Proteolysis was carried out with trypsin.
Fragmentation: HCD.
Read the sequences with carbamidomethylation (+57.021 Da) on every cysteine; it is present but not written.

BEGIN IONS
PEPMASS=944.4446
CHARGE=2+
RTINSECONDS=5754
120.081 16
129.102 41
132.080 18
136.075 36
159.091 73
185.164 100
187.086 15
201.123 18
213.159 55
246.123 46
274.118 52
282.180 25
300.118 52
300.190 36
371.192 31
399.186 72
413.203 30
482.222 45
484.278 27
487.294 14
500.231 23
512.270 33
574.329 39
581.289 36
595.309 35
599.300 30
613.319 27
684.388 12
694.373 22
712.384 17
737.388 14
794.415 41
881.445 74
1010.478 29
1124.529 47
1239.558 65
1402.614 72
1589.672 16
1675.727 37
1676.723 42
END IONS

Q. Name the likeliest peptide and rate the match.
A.
  VISWYDNESGYSNRVV, confident

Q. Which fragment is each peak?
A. [(487.294, "y4"), (574.329, "y5"), (737.388, "y6"), (794.415, "y7"), (881.445, "y8"), (1010.478, "y9"), (1124.529, "y10"), (1239.558, "y11"), (1402.614, "y12"), (1675.727, "y14"), (213.159, "b2"), (300.190, "b3"), (282.180, "b3-H2O"), (185.164, "a2"), (201.123, "int(IS)"), (246.123, "int(SW-CO)"), (274.118, "int(SW)"), (136.075, "immonium Y"), (159.091, "immonium W"), (1676.723, "y14 isotope")]